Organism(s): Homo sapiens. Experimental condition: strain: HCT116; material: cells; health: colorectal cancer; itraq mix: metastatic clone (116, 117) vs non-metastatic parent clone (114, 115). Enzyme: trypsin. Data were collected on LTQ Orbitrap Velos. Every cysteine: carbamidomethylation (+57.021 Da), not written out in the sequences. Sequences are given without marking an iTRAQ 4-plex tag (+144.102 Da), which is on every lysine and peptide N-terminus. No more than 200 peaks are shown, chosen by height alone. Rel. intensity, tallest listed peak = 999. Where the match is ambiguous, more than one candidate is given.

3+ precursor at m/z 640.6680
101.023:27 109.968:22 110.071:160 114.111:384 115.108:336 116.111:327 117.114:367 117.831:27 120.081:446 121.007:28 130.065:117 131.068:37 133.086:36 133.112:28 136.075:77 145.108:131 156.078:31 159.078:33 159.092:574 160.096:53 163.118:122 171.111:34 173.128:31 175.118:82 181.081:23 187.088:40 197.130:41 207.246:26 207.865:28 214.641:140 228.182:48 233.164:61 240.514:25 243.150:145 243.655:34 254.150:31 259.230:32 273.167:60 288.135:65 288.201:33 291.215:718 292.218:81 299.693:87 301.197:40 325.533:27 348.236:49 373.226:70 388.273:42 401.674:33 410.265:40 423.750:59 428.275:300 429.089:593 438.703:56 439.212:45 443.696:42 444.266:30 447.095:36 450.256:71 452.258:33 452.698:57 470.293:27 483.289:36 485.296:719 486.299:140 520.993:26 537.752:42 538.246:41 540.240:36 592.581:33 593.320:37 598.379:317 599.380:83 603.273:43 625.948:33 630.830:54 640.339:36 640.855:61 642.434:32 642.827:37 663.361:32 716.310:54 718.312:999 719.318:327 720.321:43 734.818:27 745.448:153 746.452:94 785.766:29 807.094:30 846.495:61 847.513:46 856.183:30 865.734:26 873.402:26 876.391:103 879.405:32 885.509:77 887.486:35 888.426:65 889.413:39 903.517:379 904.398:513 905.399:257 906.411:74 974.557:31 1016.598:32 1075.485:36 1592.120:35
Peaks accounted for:
- y1 +K, 291.215
- y2 +H, 428.275
- y2²⁺, 214.641
- y3 +G, 485.296
- y3²⁺, 243.150
- y4 +L, 598.379
- y4²⁺, 299.693
- y5 +F, 745.448
- y5²⁺, 373.226
- y6 +T, 846.495
- y6²⁺, 423.750
- y7 +G, 903.517
- y7²⁺, 452.258
- y8 +I, 1016.598
- b1 +Q, 273.167
- b6, 718.312
- b7 +W, 904.398
- y2-H2O, 410.265
- y7-H2O, 885.509
- internal TG, 159.078
- internal IG, 171.111
- immonium H, 110.071
- immonium F, 120.081
- immonium W, 159.092
- tag ion, 145.108
- reporter, 114.111
- reporter, 115.108
- reporter, 116.111
- reporter, 117.114
- immonium W M+1, 160.096
- y1 M+1, 292.218
- y3 M+1, 486.299
- y4 M+1, 599.380
- b6 M+1, 719.318
- b6 M+2, 720.321
- y5 M+1, 746.452
- b7 M+1, 905.399
Putative peptide: QGDTGDWIGTFLGHK (confident, 99%)
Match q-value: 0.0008
Protein: Serine-threonine kinase receptor-associated protein (STRAP, Q9Y3F4)
Location: 45-59
Precursor neutral mass: 1918.982 Da